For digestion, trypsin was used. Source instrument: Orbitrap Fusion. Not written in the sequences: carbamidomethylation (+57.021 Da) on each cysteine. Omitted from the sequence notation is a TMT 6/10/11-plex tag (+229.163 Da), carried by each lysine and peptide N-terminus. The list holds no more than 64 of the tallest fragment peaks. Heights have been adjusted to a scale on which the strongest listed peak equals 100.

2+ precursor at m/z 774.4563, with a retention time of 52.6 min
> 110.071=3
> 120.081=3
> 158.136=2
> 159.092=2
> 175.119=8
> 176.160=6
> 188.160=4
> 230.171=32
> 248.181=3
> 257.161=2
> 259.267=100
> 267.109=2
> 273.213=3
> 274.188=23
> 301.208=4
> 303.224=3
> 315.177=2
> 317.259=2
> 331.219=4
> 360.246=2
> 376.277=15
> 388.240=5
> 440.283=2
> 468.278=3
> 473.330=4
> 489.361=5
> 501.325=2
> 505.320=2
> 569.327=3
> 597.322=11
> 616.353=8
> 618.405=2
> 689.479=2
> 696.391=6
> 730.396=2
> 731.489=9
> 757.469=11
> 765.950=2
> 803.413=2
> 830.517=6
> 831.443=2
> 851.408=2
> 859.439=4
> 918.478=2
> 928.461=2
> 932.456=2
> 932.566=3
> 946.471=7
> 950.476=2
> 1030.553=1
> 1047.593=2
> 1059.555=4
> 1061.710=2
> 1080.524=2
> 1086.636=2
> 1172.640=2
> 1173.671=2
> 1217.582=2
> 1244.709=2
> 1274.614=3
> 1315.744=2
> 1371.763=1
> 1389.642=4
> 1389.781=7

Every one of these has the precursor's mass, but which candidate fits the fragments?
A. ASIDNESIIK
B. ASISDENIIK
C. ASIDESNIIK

Pick A, ASIDNESIIK. Ion matches (b and y): 14 for A, 9 for B and 11 for C.

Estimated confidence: 99%
Explained peaks:
230.17  tag ion
273.21  a1
301.21  b1
360.25  a2
376.28  y1
388.24  b2
473.33  a3
489.36  y2
501.33  b3
616.35  b4
689.48  y4
730.40  b5
765.95  precursor-NH3^2+
831.44  a6
859.44  b6
918.48  a7
928.46  b7-H2O
932.57  y6
946.47  b7
1047.59  y7
1059.56  b8
1172.64  b9
Likely interfering peptide: THEVWFEDVR (2+, m/z 773.90): y1 175.12, y2 274.19, b2 468.28, b3 597.32, b4 696.39, y6 851.41, y7 950.48